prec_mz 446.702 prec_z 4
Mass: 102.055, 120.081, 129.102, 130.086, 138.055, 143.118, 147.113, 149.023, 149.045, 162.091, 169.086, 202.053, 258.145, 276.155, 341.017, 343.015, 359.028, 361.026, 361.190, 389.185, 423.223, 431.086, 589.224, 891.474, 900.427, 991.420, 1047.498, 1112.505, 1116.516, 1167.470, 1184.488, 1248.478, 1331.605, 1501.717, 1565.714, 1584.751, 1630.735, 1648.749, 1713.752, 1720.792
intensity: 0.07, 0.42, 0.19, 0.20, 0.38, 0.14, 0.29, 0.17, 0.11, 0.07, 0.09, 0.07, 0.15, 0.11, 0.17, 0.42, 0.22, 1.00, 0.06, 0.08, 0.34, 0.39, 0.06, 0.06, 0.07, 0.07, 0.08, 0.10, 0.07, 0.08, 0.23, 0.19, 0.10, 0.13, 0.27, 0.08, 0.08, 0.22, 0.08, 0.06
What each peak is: y1 +K = 147.113; y2 +E = 276.155; y3 +F = 423.223; y13 = 1565.714; b4 = 389.185; b11 = 1248.478; y1-18 = 129.102; y1-17 = 130.086; y2-18 = 258.145; y14-64 = 1648.749; b11-64 = 1184.488; a4 = 361.190; imm(E) = 102.055; imm(F) = 120.081
Candidate: AM(+15.99)GIMNSFINDIFEK plus a potassium ion in place of a proton (+37.956 Da), site not determined
Confidence: tentative, 40%
Neutral mass: 1782.779 Da

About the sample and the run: The sample under study is from Nicotiana benthamiana. Sample details: material: leaf nuclear fractions and isolated Cajal bodies; extract: fluorescence-activated sorted nuclei and particles, crosslink reversed; method: label-free, Orbitrap Exploris 480, top20 HCD; pooled peak list. Cleaved with trypsin. Fragments with a clear isotope pattern were recalculated as singly charged ions.